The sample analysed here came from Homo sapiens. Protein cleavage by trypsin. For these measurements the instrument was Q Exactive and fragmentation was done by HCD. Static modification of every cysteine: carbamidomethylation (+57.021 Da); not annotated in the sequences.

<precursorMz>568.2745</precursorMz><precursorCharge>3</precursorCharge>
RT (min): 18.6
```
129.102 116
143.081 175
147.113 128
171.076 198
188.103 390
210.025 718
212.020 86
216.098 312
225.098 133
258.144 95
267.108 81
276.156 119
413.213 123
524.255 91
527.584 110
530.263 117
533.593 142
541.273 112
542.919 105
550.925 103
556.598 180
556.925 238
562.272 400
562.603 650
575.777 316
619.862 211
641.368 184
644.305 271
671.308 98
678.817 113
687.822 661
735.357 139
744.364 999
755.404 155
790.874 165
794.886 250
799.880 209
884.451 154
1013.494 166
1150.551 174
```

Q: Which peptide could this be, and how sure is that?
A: NTLSHHEETLQHEK (0.99)

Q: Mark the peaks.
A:
mz,ion
744.364,y12²⁺
687.822,y11²⁺
562.603,p-NH3³⁺
562.272,p-H2O³⁺
188.103,a2
575.777,y9²⁺
216.098,b2
644.305,y10²⁺
794.886,y13²⁺
1150.551,y9
1013.494,y8
755.404,y6
884.451,y7
735.357,y12-H2O²⁺
225.098,internal-SH
147.113,y1
413.213,y3
276.156,y2
530.263,y13³⁺
129.102,y1-H2O
678.817,y11-H2O²⁺
541.273,y4
258.144,y2-H2O
267.108,internal-HE